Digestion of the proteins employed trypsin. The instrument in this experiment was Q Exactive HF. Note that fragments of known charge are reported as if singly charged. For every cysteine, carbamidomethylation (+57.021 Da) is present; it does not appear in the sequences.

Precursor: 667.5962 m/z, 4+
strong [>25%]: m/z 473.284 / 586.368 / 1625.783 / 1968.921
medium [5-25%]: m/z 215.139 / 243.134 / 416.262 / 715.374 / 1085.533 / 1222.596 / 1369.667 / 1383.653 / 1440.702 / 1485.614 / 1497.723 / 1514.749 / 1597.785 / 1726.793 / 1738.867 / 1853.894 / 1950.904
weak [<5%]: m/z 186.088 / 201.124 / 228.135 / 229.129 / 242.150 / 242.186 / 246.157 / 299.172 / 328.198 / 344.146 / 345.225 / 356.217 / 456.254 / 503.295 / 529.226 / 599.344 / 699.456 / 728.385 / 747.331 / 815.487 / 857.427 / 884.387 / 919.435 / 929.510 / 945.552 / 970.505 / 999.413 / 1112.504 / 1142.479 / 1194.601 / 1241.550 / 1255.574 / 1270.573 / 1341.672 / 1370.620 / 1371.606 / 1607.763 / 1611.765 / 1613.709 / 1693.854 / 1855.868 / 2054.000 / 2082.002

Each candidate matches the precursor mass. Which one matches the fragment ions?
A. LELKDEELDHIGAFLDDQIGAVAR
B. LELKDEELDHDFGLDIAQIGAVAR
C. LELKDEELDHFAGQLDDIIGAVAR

Candidate C: LELKDEELDHFAGQLDDIIGAVAR. Matched fragment ions of the b and y series: 14 for A, 14 for B and 23 for C.

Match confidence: near certain
Peak assignments: 186.088 (int GQ); 215.139 (a2); 228.135 (int GAV); 229.129 (y2-NH3); 242.150 (int QL); 242.186 (int LK); 243.134 (b2); 246.157 (y2); 299.172 (int GQL); 328.198 (y3-NH3); 344.146 (int LDD); 345.225 (y3); 356.217 (b3); 416.262 (y4); 456.254 (y5-NH3); 473.284 (y5); 586.368 (y6); 599.344 (b5); 699.456 (y7); 728.385 (b6); 857.427 (b7); 929.510 (y9); 970.505 (b8); 1085.533 (b9); 1194.601 (a10); 1222.596 (b10); 1341.672 (a11); 1369.667 (b11); 1440.702 (b12); 1497.723 (b13); 1597.785 (a14); 1607.763 (b14-H2O); 1625.783 (b14); 1738.867 (b15); 1853.894 (b16); 1950.904 (b17-H2O); 1968.921 (b17); 2054.000 (a18); 2082.002 (b18)